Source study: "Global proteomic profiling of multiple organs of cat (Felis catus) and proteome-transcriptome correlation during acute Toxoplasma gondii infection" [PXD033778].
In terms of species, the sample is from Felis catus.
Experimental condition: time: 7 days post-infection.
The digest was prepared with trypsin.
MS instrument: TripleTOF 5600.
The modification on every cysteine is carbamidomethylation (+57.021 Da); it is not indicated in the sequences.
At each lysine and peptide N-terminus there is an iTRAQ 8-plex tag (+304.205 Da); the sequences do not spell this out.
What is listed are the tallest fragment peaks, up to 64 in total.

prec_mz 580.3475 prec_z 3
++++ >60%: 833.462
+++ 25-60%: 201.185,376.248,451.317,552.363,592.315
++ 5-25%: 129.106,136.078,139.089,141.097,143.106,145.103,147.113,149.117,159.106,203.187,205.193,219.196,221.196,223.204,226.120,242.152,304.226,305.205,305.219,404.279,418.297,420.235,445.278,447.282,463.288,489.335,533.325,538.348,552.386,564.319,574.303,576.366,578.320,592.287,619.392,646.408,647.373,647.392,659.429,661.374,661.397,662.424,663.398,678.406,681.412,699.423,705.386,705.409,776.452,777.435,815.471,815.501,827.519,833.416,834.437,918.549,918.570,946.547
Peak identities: y1 451.317 | y2 552.363 | b1 376.248 | b3 592.315 | b4 705.409 | b5 776.452 | b6 833.462 | b7 946.547 | y3-NH3 663.398 | b3-H2O 574.303 | a3 564.319 | a7 918.549
Possible peptides: {"ASELAGLIQTK": "99%"}
Formula: C63[13C]14H135N19[15N]2O23 | Calculated monoisotopic mass: 1738.0450 Da | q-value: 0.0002 | Protein: Gelsolin-like domain-containing protein (SVIL, A0ABI7ZHG3) | Location: 1518-1528 | Taxon: Felis catus | Precursor neutral mass: 1738.021 Da | Stretches of unproven order: S2-E3, I8-Q9